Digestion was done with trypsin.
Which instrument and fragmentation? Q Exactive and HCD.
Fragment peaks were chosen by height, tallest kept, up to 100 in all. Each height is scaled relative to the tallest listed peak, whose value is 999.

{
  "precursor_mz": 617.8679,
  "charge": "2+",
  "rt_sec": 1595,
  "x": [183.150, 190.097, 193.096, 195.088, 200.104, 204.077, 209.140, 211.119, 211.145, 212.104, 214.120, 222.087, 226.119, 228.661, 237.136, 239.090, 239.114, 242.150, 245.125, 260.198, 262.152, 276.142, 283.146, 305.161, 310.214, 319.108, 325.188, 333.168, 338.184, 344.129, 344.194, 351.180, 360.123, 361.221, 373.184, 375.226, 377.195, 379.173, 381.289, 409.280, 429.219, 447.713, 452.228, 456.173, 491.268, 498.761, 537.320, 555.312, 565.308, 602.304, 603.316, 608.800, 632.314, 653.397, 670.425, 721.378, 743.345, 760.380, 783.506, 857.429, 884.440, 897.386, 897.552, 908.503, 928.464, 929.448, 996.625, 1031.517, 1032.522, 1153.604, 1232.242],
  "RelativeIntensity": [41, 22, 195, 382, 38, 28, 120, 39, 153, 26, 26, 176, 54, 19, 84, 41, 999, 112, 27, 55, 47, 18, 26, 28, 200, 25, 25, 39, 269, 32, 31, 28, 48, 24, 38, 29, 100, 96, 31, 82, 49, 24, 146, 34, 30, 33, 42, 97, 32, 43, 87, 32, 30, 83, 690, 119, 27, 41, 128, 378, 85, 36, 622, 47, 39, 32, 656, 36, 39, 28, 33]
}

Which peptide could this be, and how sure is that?
  THVNIPLVVSR	99%

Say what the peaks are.
ion	m/z
y2	262.152
y3	361.221
y6	670.425
y7	783.506
y8	897.552
y9	996.625
b2	239.114
b3	338.184
b4	452.228
b5	565.308
y2-NH3	245.125
y3-NH3	344.194
y6-NH3	653.397
a2	211.119
a5	537.320
int. IP-CO	183.150
int. HV-CO	209.140
int. IP	211.145
int. VN	214.120
int. HV	237.136
int. PLV	310.214
int. NIP	325.188
int. HVN	351.180
int. PLVV	409.280

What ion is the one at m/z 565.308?
The peak at m/z 565.308 is the ion b5, which here means the first 5 residues (THVNI), charge 1+.

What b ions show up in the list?
b2, b3, b4 and b5.

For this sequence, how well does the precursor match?
The calculated m/z comes out at 617.8670, for an error of +1.5 ppm.